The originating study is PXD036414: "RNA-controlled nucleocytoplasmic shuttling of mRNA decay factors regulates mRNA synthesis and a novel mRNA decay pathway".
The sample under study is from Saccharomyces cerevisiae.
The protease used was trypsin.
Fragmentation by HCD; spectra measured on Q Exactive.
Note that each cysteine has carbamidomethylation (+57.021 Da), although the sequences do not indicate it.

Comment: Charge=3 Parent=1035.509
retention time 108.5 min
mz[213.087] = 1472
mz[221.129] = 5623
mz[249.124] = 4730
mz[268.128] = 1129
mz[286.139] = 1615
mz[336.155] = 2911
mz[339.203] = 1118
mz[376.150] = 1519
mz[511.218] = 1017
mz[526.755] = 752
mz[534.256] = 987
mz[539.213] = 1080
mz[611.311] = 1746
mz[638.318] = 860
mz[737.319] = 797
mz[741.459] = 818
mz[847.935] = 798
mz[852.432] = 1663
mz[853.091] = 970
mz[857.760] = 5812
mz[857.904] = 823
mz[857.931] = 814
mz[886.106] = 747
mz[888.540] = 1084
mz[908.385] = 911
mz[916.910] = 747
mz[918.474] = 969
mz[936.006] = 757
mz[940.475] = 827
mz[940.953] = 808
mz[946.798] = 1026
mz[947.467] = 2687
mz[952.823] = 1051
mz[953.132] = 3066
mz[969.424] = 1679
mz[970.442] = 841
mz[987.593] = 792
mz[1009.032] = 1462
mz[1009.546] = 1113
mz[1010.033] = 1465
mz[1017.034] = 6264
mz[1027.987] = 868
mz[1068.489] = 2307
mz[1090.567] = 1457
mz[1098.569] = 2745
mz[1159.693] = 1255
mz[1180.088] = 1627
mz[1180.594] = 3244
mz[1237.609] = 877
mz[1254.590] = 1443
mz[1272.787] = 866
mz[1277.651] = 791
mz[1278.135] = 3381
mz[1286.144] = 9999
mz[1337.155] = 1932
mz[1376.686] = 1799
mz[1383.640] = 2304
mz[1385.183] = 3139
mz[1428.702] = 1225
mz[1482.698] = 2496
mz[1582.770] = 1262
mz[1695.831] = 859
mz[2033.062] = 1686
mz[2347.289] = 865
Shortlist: not identified
Precursor neutral mass: 3103.505 Da